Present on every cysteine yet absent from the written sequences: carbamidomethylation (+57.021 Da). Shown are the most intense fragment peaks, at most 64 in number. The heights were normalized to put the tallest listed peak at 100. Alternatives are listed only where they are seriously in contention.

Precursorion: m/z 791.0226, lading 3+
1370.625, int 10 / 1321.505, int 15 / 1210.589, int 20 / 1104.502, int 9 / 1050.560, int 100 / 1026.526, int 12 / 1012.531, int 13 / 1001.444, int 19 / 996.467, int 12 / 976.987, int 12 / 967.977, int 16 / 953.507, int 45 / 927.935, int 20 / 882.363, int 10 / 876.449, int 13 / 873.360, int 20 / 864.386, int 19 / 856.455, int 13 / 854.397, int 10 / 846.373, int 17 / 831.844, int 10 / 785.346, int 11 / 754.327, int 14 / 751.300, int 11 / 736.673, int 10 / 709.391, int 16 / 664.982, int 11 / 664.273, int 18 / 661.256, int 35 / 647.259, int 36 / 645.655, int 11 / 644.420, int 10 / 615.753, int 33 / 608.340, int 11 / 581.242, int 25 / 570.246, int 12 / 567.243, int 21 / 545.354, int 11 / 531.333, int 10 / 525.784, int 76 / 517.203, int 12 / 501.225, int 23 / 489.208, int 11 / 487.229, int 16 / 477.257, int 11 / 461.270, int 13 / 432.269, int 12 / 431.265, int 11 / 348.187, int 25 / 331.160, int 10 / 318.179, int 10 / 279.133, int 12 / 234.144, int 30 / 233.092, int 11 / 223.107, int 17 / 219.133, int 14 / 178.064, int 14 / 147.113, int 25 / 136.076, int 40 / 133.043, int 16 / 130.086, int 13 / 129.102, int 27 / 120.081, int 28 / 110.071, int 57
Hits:
#1 YSEHFSIHCCPPFTFLNSK 99%
Formula: C108H151N27O30S2 | Calculated mass: 2370.0562 Da | Backbone bonds with an ion: 17 of 18 | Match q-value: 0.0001 | Protein match: Myelin-associated oligodendrocyte basic protein (MOBP, Q13875) | Residues: 18-36 | Taxon: Homo sapiens | Residues the ladder does not order: S2-E3
What each peak is:
y9 1050.560
y9^2 525.784
H immonium 110.071
y8 953.507
Y immonium 136.076
b10^2 661.256
y2 234.144
F immonium 120.081
y1-H2O 129.102
b9^2 581.242
y1 147.113
y3 348.187
b8^2 501.225
b14-H2O^2 873.360
y15^2 927.935
y10 1210.589
b7 864.386
b8 1001.444
b5 664.273
b7-H2O 846.373
a2 223.107
y6 709.391
C(cam) immonium 133.043
b10 1321.505
y4 461.270
y1-NH3 130.086
y7 856.455
b4 517.203
y16^2 996.467
b2-H2O 233.092
y8^2 477.257
a4 489.208
y5 608.340
parent-NH3^3 785.346
b6 751.300
y18^3 736.673
b13^2 831.844
y11 1370.625
y3-NH3 331.160
y14^2 854.397
b14^2 882.363
y18^2 1104.502

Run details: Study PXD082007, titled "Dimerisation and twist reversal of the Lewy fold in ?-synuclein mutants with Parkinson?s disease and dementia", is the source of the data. Species of origin: Homo sapiens. The sample: material: brain; extract: sarkosyl-insoluble fraction; method: label-free LC-MS/MS, Q Exactive Plus. Proteins were cut into peptides with trypsin. The technique used to fragment the peptides was HCD.